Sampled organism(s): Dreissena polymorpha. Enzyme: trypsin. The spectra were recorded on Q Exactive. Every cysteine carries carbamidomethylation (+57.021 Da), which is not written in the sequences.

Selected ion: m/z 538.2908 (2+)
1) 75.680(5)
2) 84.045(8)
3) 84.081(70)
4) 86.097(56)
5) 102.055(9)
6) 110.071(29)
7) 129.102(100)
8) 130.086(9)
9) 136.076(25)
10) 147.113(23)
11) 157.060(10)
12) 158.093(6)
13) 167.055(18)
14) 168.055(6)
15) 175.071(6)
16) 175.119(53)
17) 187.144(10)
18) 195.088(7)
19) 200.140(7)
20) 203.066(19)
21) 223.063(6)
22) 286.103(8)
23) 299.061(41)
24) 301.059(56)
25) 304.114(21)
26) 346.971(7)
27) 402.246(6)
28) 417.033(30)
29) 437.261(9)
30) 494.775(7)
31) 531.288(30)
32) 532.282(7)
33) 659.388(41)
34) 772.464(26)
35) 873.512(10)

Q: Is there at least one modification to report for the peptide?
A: Nope.

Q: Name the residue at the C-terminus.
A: It is arginine (R).

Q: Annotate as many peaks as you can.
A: [(84.081, "imm K-NH3"), (86.097, "imm L/I"), (175.119, "y1"), (659.388, "y5"), (531.288, "y4"), (772.464, "y6"), (304.114, "b3"), (203.066, "b2"), (873.512, "y7"), (437.261, "y7^2"), (102.055, "imm E"), (84.045, "imm E-H2O"), (286.103, "b3-H2O"), (494.775, "y8^2"), (158.093, "y1-NH3"), (175.071, "a2"), (402.246, "y3")]

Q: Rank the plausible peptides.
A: SDTLKENLR, probability 99%

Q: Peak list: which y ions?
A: y1, y3, y4, y5, y6, y7 and y8.

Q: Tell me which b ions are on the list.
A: b2 and b3.

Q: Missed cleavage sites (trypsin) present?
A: The count is 1, after K5.

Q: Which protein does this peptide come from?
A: Cytosolic purine 5'-nucleotidase (DPMN_164379, A0A9D4IW24), residues 402 to 410 (not unique: other genes encoding it, 1).